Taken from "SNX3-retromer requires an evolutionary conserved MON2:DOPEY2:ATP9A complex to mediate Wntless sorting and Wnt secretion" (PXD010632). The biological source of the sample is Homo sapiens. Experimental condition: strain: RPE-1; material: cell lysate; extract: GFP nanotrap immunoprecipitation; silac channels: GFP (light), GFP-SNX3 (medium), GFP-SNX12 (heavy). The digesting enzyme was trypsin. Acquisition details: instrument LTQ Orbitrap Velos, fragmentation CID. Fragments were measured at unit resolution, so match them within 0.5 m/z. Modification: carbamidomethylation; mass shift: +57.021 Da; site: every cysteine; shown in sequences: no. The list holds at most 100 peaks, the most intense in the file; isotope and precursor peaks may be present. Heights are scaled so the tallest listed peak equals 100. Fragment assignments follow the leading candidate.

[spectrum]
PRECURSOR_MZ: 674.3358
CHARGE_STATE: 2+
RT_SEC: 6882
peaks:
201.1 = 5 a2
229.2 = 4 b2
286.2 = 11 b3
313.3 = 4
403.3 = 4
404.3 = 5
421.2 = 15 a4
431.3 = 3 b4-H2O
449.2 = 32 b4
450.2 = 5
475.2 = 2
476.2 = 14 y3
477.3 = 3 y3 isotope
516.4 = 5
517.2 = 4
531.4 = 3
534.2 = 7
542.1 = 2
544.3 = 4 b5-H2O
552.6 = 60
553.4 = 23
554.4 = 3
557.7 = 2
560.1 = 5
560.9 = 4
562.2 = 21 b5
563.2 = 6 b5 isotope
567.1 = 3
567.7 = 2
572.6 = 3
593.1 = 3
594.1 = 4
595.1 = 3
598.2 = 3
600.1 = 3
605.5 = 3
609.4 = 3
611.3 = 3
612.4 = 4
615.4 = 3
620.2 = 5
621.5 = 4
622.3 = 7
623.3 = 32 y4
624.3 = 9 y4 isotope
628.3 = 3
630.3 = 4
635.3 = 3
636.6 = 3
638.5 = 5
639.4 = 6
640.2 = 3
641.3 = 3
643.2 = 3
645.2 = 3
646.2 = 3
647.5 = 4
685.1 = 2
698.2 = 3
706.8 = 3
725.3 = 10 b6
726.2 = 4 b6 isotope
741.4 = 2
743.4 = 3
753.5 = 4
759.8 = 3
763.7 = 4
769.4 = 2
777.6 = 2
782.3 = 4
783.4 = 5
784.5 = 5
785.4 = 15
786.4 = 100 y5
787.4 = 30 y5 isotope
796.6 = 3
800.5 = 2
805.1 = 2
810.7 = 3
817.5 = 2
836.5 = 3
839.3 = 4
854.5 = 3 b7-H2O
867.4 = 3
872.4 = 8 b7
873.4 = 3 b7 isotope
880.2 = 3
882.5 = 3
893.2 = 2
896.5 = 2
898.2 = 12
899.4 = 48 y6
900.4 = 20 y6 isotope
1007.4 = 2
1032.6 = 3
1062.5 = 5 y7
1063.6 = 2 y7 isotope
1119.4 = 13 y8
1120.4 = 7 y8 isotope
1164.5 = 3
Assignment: DLGYIYFYQR[+10.0083]
Reliability: 99%
Mods: a heavy SILAC label on R10
Elemental formula: C59[13C]6H88N10[15N]4O17
Share of listed intensity explained: 54%
Bond coverage: 6 of 9
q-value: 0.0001
From protein: Ubiquitin carboxyl-terminal hydrolase 5 (USP5, P45974)
Precursor neutral mass: 1346.657 Da
Order taken from the database: D1-L2, Y8-R10